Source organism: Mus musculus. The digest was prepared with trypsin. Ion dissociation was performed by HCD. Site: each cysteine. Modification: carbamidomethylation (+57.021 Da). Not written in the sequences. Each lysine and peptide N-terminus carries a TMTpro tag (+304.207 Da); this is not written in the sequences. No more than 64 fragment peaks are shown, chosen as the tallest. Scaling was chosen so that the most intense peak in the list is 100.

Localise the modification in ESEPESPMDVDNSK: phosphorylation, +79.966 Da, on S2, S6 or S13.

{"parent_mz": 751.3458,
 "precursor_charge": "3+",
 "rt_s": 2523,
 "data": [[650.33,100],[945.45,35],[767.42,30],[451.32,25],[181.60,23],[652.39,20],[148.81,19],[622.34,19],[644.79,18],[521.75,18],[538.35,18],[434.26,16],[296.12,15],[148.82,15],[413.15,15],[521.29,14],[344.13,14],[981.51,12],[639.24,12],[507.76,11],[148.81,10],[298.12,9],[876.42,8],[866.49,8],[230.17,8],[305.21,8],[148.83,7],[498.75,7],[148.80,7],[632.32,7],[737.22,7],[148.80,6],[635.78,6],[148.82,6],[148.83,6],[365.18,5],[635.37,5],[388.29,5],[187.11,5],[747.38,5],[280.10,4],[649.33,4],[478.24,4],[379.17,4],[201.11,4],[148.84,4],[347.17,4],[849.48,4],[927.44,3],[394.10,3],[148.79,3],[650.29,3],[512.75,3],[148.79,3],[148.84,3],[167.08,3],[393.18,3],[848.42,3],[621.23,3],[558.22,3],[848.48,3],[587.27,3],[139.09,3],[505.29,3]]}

The location is S6: ESEPES[Phospho]PMDVDNSK. Agreement with b2 at 521.29, b3 at 650.33 and b5 at 876.42 is found for S6 but not for S2. A modification at S6 accounts for y2 at 538.35, y3 at 652.39 and y4 at 767.42, whereas one at S13 does not.

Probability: 0.99
Fragment ions: 305.21 = intact tag, 344.13 = internal-PMD, 394.10 = internal-PES[Phospho], 434.26 = b1, 451.32 = y1, 521.29 = b2, 538.35 = y2, 558.22 = internal-PMDVD, 622.34 = a3, 632.32 = b3-H2O, 635.37 = y3-NH3, 650.33 = b3, 652.39 = y3, 737.22 = internal-PES[Phospho]PMD, 747.38 = b4, 767.42 = y4, 848.42 = a5, 848.48 = y5-H2O, 866.49 = y5, 876.42 = b5, 945.45 = b6-H3PO4, 981.51 = y6